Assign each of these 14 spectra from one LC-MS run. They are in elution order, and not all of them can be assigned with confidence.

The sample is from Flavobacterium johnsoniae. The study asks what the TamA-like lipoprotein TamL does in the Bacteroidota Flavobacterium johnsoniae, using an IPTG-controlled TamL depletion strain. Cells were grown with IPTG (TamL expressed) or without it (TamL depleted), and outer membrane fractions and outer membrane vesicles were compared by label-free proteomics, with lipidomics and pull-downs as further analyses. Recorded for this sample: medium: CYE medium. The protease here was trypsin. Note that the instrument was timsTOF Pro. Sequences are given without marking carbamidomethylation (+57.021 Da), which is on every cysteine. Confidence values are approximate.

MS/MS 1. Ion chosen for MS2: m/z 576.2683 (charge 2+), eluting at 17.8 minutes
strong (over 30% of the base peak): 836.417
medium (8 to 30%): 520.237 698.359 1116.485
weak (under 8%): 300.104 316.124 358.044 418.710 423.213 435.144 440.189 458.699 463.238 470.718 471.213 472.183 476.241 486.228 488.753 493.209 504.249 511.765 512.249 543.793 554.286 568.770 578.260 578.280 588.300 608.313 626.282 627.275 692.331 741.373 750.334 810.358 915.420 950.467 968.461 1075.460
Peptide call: SNNPIDYNSK [probable]
Identified fragments:
626.282	y5
836.417	y7
418.710	y7++
950.467	y8
316.124	b3

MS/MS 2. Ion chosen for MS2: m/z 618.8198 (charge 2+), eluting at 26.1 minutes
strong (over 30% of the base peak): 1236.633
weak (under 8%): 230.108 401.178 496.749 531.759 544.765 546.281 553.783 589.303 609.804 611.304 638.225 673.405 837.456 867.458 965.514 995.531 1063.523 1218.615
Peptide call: RDEYISNIAR [probable]
Identified fragments:
673.405	y6
965.514	y8
401.178	b3
531.759	b9++
1063.523	y9-NH3
609.804	p-H2O++
1236.633	p

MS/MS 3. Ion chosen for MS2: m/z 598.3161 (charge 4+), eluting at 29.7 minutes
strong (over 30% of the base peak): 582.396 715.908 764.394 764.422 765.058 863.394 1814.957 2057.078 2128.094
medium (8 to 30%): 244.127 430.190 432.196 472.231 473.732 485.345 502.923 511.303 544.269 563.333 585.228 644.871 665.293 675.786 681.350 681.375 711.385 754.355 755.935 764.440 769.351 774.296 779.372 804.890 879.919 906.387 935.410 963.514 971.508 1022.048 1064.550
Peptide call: VYADKDGNPAAYSKDNVPLKPK [probable]
Identified fragments:
485.345	y4
582.396	y5
563.333	y10++
644.871	y11++
715.908	y13++
764.422	y14++
971.508	y18++
2057.078	y19
2128.094	y20
1064.550	y20++
764.394	y21+++
863.394	b8
432.196	b8++
511.303	y9-NH3++
244.127	int DK
430.190	int ADKD

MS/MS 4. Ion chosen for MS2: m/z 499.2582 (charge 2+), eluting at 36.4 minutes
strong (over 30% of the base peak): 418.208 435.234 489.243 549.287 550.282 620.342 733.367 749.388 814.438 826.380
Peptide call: FTSLNPYR [probable]
Identified fragments:
435.234	y3
549.287	y4
749.388	y6
418.208	y3-NH3

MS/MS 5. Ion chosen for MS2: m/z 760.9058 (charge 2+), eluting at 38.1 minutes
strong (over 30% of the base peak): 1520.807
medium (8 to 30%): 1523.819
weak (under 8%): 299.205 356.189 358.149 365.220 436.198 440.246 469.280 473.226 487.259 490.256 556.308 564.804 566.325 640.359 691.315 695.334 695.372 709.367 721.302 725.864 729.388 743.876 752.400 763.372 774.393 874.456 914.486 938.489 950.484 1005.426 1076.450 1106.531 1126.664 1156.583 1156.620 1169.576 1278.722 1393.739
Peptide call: NQLNIDKTSAAFAK [probable]
Identified fragments:
365.220	y3
695.372	y7
938.489	y9
1278.722	y12
356.189	b3
1156.583	b11
752.400	p-NH3++
1520.807	p

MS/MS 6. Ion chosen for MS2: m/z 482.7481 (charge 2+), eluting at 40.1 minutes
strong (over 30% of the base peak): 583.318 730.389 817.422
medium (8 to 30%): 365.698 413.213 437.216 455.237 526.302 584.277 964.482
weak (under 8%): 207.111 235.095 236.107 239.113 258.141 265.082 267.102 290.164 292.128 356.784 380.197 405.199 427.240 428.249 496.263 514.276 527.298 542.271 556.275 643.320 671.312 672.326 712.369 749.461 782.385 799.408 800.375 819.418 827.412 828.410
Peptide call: FSFGLHEK [confident]
Identified fragments:
413.213	y3
526.302	y4
583.318	y5
730.389	y6
365.698	y6++
817.422	y7
258.141	y2-H2O
712.369	y6-H2O
799.408	y7-H2O
800.375	b7-H2O
207.111	a2
292.128	int SFG
437.216	int GLHE
455.237	int FGLH

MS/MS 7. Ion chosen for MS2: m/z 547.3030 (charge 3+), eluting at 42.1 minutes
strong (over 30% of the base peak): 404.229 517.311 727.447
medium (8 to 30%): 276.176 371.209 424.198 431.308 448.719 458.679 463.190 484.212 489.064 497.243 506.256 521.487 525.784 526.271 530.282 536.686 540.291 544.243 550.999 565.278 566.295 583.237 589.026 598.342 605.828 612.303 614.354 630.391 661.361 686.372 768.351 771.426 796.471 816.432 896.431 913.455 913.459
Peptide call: GPFKPASNNPILTQR [probable]
Identified fragments:
404.229	y3
517.311	y4
630.391	y5
727.447	y6
605.828	y11++
598.342	b6
913.455	b9
661.361	y12-NH3++
896.431	b9-NH3
448.719	b9-NH3++
497.243	b10-NH3++

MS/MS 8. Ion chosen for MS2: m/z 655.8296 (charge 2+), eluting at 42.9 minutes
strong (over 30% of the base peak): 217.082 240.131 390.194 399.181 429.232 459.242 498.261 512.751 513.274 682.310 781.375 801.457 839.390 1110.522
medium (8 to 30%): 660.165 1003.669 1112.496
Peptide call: SISEIVYENEK [probable]
Identified fragments:
390.194	y3
682.310	y5
781.375	y6
1110.522	y9
399.181	b4-H2O
429.232	int SEIV

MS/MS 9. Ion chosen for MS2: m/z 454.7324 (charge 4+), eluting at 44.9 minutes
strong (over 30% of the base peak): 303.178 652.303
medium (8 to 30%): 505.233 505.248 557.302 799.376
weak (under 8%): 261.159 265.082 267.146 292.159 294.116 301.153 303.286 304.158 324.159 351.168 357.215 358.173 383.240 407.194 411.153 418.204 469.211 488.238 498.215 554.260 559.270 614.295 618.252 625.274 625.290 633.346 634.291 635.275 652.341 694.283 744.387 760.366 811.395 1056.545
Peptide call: YKDPGQAVDVWSSHVK [probable]
Identified fragments:
383.240	y3
557.302	y5
1056.545	y9
407.194	b3
760.366	b7

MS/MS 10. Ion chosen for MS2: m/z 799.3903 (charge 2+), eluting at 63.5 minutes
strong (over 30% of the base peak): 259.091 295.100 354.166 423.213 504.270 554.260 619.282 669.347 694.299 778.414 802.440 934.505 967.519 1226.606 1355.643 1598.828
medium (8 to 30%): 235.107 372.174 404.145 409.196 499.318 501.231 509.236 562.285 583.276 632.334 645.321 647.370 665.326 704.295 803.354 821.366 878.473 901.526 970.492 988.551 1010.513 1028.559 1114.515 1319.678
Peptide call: ELEEYGVIFNEQK [probable]
Identified fragments:
665.326	y5
778.414	y6
934.505	y8
1226.606	y10
1355.643	y11
372.174	b3
501.231	y4-NH3
354.166	b3-H2O

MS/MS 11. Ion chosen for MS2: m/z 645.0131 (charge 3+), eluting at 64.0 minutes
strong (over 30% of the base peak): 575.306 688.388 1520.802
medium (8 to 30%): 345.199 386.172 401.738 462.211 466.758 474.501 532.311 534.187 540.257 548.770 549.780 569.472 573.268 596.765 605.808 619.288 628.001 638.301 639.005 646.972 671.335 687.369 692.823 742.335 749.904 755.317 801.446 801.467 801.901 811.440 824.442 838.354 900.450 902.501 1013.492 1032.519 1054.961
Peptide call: EAIVFKDNNTLLIADEK [probable]
Identified fragments:
575.306	y5
688.388	y6
801.467	y7
687.369	y12++
1520.802	y13
902.501	y16++
900.450	b8-NH3
639.005	p-H2O+++

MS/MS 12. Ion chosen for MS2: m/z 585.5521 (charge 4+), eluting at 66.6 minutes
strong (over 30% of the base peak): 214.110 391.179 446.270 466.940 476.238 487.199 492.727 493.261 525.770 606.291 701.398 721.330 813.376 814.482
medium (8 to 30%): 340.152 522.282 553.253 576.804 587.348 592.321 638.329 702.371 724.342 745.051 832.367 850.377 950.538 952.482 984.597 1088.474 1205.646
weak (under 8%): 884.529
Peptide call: RLHDVSQDVIVNIEDCGTLR [probable]
Identified fragments:
446.270	y4
606.291	y5
721.330	y6
850.377	y7
522.282	b4
476.238	b8++
525.770	b9++
832.367	y7-H2O

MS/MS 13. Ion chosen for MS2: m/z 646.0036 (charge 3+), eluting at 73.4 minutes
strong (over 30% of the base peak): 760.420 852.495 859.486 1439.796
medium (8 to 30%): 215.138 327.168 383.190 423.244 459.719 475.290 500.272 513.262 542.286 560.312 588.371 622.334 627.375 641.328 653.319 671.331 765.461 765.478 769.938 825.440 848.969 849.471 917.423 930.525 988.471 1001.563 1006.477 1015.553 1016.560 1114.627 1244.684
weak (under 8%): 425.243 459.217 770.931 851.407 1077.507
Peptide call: TPTIEEYTAAVDGINLTK [probable]
Identified fragments:
475.290	y4
588.371	y5
760.420	y7
859.486	y8
930.525	y9
1001.563	y10
542.286	b5
671.331	b6
1006.477	b9
1077.507	b10
627.375	y6-H2O
653.319	b6-H2O
917.423	b8-H2O
988.471	b9-H2O
215.138	int TI

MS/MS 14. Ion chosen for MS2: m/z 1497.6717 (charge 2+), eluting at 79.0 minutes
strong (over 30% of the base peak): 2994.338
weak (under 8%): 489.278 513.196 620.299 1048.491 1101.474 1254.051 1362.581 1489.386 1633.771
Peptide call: ATEGDQDPASFEIPADGYYTFVMDVQK [possible]
Identified fragments:
620.299	y5
1633.771	y14
2994.338	p